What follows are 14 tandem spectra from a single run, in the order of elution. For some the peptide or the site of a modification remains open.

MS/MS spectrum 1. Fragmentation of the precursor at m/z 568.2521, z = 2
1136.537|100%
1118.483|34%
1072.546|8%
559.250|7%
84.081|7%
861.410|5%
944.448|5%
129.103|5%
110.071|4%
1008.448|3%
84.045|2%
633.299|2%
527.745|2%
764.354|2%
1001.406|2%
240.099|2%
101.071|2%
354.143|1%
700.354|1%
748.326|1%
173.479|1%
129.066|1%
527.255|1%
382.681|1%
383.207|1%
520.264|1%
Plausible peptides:
1) QQDPM[Oxidation]HHQV (90%)
Peak labels: 84.05 imm. Q-NH3, 101.07 a1, 110.07 imm. H, 240.10 b2-NH3, 354.14 b3-H2O, 382.68 y6++, 383.21 y3, 520.26 y4, 559.25 prec-H2O++, 700.35 y6-CH4SO, 764.35 y6, 1001.41 b8-NH3

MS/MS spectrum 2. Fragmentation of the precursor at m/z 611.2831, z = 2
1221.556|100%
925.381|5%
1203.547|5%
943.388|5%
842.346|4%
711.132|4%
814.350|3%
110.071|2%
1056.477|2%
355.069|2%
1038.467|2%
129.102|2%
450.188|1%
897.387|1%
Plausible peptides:
1) KQM[Oxidation]EDGHTLF (90%)
Peak labels: 110.07 imm. H, 814.35 a7, 842.35 b7, 925.38 b8-H2O, 943.39 b8, 1038.47 b9-H2O, 1056.48 b9, 1221.56 prec

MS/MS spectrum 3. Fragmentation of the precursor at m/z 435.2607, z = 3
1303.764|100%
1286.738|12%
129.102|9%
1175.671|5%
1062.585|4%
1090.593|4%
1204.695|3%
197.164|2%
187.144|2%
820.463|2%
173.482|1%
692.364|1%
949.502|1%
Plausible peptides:
1) KIIEKDAM[Oxidation]IKV (90%)
Peak labels: 692.36 y6, 820.46 y7, 949.50 y8, 1062.59 y9, 1175.67 y10, 1303.76 prec

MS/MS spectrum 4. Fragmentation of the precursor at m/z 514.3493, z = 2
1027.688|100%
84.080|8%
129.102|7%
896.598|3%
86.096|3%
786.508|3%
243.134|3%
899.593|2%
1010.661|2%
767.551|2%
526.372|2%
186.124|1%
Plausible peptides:
1) KLGKKVIEL (90%)
2) KGVKIIKEL (5%)
Peak labels (best match): 84.08 imm. K-NH3, 86.10 imm. L/I, 243.13 y2-H2O, 767.55 b7, 786.51 y7, 896.60 b8, 899.59 y8, 1027.69 prec

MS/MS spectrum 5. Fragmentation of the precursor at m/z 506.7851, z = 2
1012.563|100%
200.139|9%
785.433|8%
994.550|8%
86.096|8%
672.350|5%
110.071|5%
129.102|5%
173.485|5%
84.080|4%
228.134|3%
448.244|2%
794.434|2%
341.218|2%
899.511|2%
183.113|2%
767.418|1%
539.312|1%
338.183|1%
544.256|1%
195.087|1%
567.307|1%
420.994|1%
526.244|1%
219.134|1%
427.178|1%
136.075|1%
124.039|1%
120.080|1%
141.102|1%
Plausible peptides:
1) NLLKMGHTV (99%)
Peak labels: 84.08 imm. K-NH3, 86.10 imm. L/I, 110.07 imm. H, 200.14 a2, 219.13 y2, 228.13 b2, 338.18 y3-H2O, 341.22 b3, 427.18 internal-MGHT, 448.24 b8++, 526.24 y5-H2O, 544.26 y5, 672.35 y6, 767.42 y7-H2O, 785.43 y7, 794.43 b7, 1012.56 prec

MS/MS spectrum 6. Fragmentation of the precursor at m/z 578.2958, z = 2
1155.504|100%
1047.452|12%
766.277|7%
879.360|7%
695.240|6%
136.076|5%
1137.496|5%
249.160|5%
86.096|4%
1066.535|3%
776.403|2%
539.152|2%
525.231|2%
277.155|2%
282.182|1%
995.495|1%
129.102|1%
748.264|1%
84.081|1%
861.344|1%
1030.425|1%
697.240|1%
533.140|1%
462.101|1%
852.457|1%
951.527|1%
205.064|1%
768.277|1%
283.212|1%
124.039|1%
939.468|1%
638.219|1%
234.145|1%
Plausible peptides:
1) GM[Oxidation]VGPLHSSLAA (90%)
Peak labels: 86.10 imm. L/I, 205.06 b2, 852.46 y9, 951.53 y10, 995.50 b10, 1066.54 b11

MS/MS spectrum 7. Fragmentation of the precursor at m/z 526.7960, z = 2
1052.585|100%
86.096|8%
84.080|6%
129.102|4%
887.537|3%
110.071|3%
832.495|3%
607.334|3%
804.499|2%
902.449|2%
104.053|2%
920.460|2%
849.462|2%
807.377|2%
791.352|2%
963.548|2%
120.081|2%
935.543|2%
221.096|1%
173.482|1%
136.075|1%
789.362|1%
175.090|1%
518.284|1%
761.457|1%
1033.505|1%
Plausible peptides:
1) KLDKYIAMA (60%)
2) KLKEVFSMA (30%)
Peak labels (best match): 84.08 imm. K-NH3, 86.10 imm. L/I, 104.05 imm. M, 136.08 imm. Y, 221.10 y2, 518.28 prec-NH3++, 761.46 b6, 804.50 a7, 832.50 b7, 935.54 a8, 963.55 b8, 1052.59 prec

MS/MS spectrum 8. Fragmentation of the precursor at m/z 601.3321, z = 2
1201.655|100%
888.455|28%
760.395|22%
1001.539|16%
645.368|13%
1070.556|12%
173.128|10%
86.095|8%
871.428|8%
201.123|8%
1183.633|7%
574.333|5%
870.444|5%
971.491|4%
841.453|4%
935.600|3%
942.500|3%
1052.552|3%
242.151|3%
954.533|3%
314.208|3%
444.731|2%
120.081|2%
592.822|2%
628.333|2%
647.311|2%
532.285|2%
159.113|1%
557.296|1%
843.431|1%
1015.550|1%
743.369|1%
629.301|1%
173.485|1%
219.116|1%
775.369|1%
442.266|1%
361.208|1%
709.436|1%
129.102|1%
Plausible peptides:
1) SLIQDAGRTQI (99%)
Peak labels: 86.10 imm. L/I, 173.13 a2, 201.12 b2, 242.15 y2-H2O, 314.21 b3, 361.21 y3, 442.27 b4, 444.73 y8++, 557.30 b5, 574.33 y5, 592.82 prec-NH3++, 628.33 b6, 645.37 y6, 743.37 y7-NH3, 760.40 y7, 841.45 b8, 870.44 y8-H2O, 871.43 y8-NH3, 888.46 y8, 942.50 b9, 1001.54 y9, 1052.55 b10-H2O, 1070.56 b10, 1201.66 prec

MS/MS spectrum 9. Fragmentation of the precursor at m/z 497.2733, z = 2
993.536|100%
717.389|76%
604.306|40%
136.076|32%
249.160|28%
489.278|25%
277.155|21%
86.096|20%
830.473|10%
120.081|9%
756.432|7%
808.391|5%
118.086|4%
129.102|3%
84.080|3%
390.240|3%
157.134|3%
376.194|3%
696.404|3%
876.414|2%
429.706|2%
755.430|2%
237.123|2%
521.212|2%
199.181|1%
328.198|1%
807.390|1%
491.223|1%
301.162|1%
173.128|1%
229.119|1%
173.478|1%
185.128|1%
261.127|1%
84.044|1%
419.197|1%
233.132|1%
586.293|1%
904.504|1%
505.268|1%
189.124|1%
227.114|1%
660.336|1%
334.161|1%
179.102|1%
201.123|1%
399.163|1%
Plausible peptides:
1) YLIDGSRGI (99%)
Peak labels: 86.10 imm. L/I, 136.08 imm. Y, 189.12 y2, 201.12 internal-ID-CO, 229.12 internal-ID, 249.16 a2, 277.16 b2, 301.16 internal-GSR, 328.20 y3-NH3, 390.24 b3, 489.28 y5, 505.27 b4, 586.29 y6-H2O, 604.31 y6, 717.39 y7, 830.47 y8, 993.54 prec
Likely co-fragmented peptide: M[Oxidation]LSAIQSEV (2+), giving 118.09 y1, 261.13 b2, 334.16 y3, 419.20 b4, 660.34 b6, 876.41 b8

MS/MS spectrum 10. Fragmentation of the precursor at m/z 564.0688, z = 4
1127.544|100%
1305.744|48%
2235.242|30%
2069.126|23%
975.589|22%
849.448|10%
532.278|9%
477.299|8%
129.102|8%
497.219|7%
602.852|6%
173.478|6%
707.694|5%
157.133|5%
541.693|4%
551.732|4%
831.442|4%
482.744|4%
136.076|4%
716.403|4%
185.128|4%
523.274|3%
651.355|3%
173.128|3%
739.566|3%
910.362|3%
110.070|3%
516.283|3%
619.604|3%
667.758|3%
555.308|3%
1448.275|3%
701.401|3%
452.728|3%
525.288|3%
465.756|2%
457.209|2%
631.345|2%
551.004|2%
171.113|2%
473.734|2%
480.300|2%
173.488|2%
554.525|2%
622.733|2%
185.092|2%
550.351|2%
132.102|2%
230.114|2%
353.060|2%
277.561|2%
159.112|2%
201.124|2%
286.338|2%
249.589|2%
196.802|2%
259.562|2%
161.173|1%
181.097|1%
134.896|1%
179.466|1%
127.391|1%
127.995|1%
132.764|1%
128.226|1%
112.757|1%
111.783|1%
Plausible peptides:
1) ALFKSSGASVTTQPTEFKIKL (90%)
Peak labels: 132.10 y1, 157.13 a2, 185.13 b2, 465.76 b10-H2O++, 516.28 b11-H2O++, 525.29 b11++, 602.85 y10++, 716.40 internal-PTEFKI, 831.44 b9-H2O, 849.45 b9, 975.59 y8, 1305.74 y11, 2069.13 y19

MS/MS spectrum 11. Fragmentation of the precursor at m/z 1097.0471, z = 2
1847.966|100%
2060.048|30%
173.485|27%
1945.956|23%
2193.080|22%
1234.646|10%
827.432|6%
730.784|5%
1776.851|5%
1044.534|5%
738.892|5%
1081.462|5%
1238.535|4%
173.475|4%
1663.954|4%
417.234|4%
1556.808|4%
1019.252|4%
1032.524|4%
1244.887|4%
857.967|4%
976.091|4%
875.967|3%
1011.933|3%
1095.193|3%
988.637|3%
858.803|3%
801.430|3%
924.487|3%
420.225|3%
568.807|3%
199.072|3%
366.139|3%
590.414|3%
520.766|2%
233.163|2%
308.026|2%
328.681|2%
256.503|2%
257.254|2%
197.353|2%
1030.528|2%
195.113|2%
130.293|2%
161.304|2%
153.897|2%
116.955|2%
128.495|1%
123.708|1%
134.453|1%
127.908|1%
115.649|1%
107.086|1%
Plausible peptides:
1) [Acetyl]-SSEPPPPPQPPTHQASVGLLD (90%)
Peak labels: 195.11 internal-PP, 199.07 b2-H2O, 417.23 y4, 420.23 internal-PPPQ, 827.43 y16++, 875.97 y17++, 924.49 y18++, 1030.53 b20++, 1032.52 y20++, 1234.65 y12, 1556.81 y15, 1776.85 b17, 1847.97 y18, 2060.05 b20, 2193.08 prec

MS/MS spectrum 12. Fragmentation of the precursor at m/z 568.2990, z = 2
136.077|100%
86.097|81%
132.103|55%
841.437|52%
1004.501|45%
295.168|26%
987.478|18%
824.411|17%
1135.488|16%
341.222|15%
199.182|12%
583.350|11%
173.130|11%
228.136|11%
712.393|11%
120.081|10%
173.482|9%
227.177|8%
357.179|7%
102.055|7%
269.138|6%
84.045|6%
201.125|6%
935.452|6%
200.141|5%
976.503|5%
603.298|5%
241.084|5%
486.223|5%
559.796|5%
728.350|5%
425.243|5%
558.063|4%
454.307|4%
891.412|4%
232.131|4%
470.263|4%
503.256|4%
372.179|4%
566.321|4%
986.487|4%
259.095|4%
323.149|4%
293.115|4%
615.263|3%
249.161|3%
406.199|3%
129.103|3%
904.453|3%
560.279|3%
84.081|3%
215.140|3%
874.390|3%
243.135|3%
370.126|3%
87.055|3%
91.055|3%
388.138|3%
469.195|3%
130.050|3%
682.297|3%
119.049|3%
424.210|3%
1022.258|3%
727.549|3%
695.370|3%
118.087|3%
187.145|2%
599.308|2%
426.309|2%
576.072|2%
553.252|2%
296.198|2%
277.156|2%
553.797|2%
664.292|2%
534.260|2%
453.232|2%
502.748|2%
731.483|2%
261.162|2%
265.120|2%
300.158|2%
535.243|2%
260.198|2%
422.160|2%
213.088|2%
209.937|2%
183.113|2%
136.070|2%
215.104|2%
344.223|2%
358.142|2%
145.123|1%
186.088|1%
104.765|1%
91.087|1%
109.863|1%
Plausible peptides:
1) ILNLEEEYL (99%)
Peak labels: 84.05 imm. E-H2O, 86.10 imm. L/I, 87.06 imm. N, 102.06 imm. E, 132.10 y1, 136.08 imm. Y, 199.18 a2, 200.14 internal-LN-CO, 215.14 internal-LE-CO, 227.18 b2, 228.14 internal-LN, 241.08 internal-EE-H2O, 243.14 internal-LE, 259.10 internal-EE, 265.12 internal-EY-CO, 277.16 y2-H2O, 293.12 internal-EY, 295.17 y2, 341.22 b3, 357.18 internal-NLE, 370.13 internal-EEE-H2O, 372.18 internal-LEE, 388.14 internal-EEE, 406.20 y3-H2O, 422.16 internal-EEY, 424.21 y3, 426.31 a4, 454.31 b4, 470.26 internal-LNLE, 486.22 internal-NLEE, 535.24 y4-H2O, 553.25 y4, 566.32 b5-NH3, 583.35 b5, 664.29 y5-H2O, 682.30 y5, 695.37 b6-NH3, 712.39 b6, 824.41 b7-NH3, 841.44 b7, 891.41 y7-H2O, 976.50 a8, 986.49 b8-H2O, 987.48 b8-NH3, 1004.50 b8

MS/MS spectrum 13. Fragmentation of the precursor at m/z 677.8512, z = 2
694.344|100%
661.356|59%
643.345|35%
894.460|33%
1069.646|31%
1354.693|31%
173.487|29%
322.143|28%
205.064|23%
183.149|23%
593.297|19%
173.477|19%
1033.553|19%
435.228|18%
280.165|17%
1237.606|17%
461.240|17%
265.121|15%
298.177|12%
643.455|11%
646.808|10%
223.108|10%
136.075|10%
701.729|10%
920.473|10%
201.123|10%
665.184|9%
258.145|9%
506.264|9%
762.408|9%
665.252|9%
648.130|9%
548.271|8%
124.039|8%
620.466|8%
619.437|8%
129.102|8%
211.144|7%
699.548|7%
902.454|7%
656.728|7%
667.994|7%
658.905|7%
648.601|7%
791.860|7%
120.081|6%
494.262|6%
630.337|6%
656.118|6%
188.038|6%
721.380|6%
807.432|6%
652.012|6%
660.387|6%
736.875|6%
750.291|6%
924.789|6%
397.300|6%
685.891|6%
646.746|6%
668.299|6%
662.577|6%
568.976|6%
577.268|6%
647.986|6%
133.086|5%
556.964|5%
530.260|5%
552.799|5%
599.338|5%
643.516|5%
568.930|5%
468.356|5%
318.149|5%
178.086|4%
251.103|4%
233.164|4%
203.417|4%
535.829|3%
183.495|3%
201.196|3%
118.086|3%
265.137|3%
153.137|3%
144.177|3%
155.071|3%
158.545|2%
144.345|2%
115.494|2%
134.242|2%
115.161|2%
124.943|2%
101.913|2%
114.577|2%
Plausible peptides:
1) YSPISITSALGM[Oxidation]V (99%)
Peak labels: 118.09 y1, 136.08 imm. Y, 183.15 internal-PI-CO, 201.12 y2-CH4SO, 205.06 internal-GM[Oxidation], 211.14 internal-PI, 223.11 a2, 251.10 b2, 258.15 y3-CH4SO, 265.12 y2, 280.17 internal-SPI-H2O, 298.18 internal-SPI, 318.15 internal-LGM[Oxidation], 322.14 y3, 435.23 y4, 461.24 b4, 506.26 y5, 530.26 b5-H2O, 548.27 b5, 593.30 y6, 599.34 internal-PISITS, 643.35 b6-H2O, 661.36 b6, 694.34 y7, 762.41 b7, 807.43 y8, 894.46 y9, 902.45 b9-H2O, 920.47 b9, 1033.55 b10, 1237.61 b12, 1354.69 prec

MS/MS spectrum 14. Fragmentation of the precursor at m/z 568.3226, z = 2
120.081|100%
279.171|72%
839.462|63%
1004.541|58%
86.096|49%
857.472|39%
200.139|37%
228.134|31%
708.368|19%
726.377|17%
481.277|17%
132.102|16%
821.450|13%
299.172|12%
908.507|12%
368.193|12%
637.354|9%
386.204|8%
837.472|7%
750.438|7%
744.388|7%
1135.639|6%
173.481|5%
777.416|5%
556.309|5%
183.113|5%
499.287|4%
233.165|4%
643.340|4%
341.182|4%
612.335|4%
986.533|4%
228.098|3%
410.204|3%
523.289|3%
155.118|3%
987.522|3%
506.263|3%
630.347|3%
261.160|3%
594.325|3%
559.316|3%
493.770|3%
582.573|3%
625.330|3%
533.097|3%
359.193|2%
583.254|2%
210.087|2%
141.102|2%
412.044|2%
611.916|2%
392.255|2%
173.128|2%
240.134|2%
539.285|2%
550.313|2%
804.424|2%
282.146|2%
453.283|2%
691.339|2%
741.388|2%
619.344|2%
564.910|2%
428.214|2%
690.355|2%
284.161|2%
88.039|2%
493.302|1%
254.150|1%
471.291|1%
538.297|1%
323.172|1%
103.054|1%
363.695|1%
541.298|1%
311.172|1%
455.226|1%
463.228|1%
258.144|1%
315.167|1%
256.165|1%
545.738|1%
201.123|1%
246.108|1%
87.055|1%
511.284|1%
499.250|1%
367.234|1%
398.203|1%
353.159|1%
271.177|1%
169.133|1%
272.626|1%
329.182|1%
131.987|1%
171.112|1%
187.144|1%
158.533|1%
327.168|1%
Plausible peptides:
1) NIASIGSTIFL (99%)
Peak labels: 86.10 imm. L/I, 87.06 a1, 120.08 imm. F, 132.10 y1, 171.11 internal-IG, 173.13 internal-SI-CO, 183.11 internal-SI-H2O, 200.14 a2, 201.12 internal-SI, 228.10 internal-GST-H2O, 228.13 b2, 240.13 internal-SIG-H2O, 246.11 internal-GST, 258.14 internal-SIG, 261.16 y2-H2O, 271.18 a3, 279.17 y2, 282.15 b3-NH3, 299.17 b3, 329.18 internal-ASIG, 359.19 internal-IGST, 368.19 b4-H2O, 386.20 b4, 392.26 y3, 471.29 a5, 481.28 b5-H2O, 493.30 y4, 499.29 b5, 538.30 b6-H2O, 539.29 b6-NH3, 556.31 b6, 559.32 prec-H2O++, 619.34 y6-H2O, 625.33 b7-H2O, 637.35 y6, 643.34 b7, 726.38 b8-H2O, 744.39 b8, 750.44 y7, 837.47 y8, 839.46 b9-H2O, 857.47 b9, 908.51 y9, 986.53 b10-H2O, 987.52 b10-NH3, 1004.54 b10, 1135.64 prec

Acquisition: Taxonomy: Homo sapiens. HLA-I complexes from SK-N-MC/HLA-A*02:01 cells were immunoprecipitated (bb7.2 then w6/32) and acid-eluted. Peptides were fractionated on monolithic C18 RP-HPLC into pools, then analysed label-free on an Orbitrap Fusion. Experimental condition: run type: fraction series; strain: SK-N-MC expressing HLA-A*02:01; material: cells; health: Ewing sarcoma; treatment: untreated; extract: HLA class I peptides (bb7.2 immunoprecipitation); fraction: 9. Protease digestion: not performed. The experiment used Orbitrap Fusion as its mass spectrometer.